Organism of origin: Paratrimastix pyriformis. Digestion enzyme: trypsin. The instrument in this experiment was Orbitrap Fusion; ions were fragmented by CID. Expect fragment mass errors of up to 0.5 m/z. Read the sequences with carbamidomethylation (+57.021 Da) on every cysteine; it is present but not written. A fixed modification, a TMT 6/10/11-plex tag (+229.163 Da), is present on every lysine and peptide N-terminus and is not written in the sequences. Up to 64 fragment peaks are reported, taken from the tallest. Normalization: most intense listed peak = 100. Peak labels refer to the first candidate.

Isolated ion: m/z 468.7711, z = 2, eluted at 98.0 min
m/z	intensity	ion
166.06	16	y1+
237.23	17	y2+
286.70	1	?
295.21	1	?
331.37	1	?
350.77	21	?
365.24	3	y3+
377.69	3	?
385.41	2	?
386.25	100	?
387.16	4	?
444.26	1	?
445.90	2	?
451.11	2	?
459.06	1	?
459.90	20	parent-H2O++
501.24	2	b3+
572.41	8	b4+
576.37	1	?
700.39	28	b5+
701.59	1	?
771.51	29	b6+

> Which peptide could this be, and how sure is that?
TLGAQAF
Confidence: 0.99
Lower-ranked matches: none close

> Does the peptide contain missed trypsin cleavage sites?
Missed sites: 0.

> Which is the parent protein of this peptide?
Uncharacterized protein (PAPYR_2587, A0ABQ8USS2), residues 66 to 72.